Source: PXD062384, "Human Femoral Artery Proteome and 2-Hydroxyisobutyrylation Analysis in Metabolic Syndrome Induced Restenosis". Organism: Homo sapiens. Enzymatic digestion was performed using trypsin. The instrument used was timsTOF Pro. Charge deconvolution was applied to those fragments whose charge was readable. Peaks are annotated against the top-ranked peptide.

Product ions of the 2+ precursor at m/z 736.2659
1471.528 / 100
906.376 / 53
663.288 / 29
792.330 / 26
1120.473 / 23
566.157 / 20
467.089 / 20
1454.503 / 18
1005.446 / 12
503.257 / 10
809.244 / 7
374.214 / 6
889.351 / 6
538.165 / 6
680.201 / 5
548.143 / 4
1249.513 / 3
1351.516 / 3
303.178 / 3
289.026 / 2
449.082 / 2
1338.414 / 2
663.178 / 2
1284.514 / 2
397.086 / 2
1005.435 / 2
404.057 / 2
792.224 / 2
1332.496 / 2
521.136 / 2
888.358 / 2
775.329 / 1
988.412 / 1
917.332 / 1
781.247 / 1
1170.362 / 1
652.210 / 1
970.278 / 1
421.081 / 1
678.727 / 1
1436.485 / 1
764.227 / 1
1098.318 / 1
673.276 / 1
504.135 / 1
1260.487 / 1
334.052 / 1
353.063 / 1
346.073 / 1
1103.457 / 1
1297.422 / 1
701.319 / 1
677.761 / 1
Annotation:
303.178 y2
374.214 y3
503.257 y4
663.288 y5
792.330 y6
906.376 y7
1005.446 y8
1120.473 y9
1249.513 y10
467.089 b3
566.157 b4
680.201 b5
809.244 b6
1098.318 b8
1297.422 b10
888.358 y7-H2O
889.351 y7-NH3
988.412 y8-NH3
334.052 b2-H2O
449.082 b3-H2O
548.143 b4-H2O
663.178 b5-NH3
792.224 b6-NH3
538.165 a4
652.210 a5
781.247 a6
1471.528 p
Ranking: {"C(+119.00)EDVNEC(+57.02)EAQR": "90%"}
Elemental formula: C53H86N18O25S3
Mass error: -0.1 ppm
Explained intensity: 86%
Protein match: Fibulin-2 (FBLN2, P98095)
Protein positions: 941-951